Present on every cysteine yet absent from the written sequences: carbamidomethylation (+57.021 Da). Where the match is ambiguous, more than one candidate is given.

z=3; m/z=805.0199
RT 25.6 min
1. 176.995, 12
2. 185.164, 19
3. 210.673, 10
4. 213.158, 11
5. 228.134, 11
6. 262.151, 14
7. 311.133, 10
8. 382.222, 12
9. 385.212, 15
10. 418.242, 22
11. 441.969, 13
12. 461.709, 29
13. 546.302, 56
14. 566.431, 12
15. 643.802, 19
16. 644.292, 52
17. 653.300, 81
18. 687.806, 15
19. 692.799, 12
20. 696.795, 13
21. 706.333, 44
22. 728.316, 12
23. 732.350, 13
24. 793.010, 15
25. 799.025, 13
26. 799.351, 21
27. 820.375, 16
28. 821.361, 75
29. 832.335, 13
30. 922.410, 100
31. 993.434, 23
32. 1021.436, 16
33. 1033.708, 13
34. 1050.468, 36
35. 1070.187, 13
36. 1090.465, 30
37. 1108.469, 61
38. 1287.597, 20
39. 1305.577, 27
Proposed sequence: LVN[Deamidated]GVM[Oxidation]TCESPGTGATN[Deamidated]CGAGVSR - 95%
Mass error: +1.0 ppm
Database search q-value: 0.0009
Protein: Periplasmic oligopeptide-binding protein (oppA, A0A0D8FXN5)
Location: 436-459
Taxon: Ferrimicrobium acidiphilum
Fragment assignments: {"262.151": "y2", "418.242": "y4", "546.302": "y6", "706.333": "y7", "821.361": "y8", "922.410": "y9", "461.709": "y9 2+", "993.434": "y10", "1050.468": "y11", "1305.577": "y14", "653.300": "y14 2+", "213.158": "b2", "385.212": "b4", "1021.436": "b9", "1108.469": "b10", "644.292": "y14-H2O 2+", "687.806": "y15-H2O 2+", "832.335": "y17-H2O 2+", "1090.465": "b10-H2O", "185.164": "a2", "799.025": "precursor-H2O 3+", "799.351": "precursor-NH3 3+", "228.134": "internal AGV"}

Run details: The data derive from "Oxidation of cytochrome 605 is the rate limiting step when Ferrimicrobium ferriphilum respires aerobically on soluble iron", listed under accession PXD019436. Derived from Ferrimicrobium acidiphilum DSM 19497. Sample conditions: strain: DSM 19497; material: cells. Protease: trypsin. Acquired on Orbitrap Fusion with HCD.